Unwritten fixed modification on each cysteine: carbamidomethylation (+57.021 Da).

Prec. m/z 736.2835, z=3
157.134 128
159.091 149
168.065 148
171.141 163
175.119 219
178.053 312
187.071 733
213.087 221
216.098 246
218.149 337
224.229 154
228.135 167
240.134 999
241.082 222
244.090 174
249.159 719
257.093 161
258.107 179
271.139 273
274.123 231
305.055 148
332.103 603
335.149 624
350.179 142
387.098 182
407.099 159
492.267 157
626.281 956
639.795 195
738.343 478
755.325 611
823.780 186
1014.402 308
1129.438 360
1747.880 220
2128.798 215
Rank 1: LCNGVQDCMDGSDEGPHCR
Probability correct: 90%
Mods: only the fixed ones
Error: -0.4 ppm
Explained intensity: 38%
Cleavages seen: 7 of 18
Protein match: Prolow-density lipoprotein receptor-related protein 1 (LRP1, Q07954)
Species: Homo sapiens
Neutral mass: 2205.829 Da
Stretches of unproven order: L1-C2, N3-M9, G11-D13, G15-H17
Ions assigned:
mz,ion
626.281,y5
335.149,y2
755.325,y6
332.103,internal CNG
1129.438,y10
1014.402,y9
271.139,internal NGV
274.123,b2
175.119,y1
823.780,y14-NH3^2

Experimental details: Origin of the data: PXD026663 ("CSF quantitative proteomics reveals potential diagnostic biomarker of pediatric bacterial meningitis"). The biological source of the sample is Homo sapiens. The sample: material: cerebrospinal fluid. Protease: trypsin. Spectrometer: Q Exactive. Processing: isotope clusters collapsed and converted to charge 1; other peaks left as measured.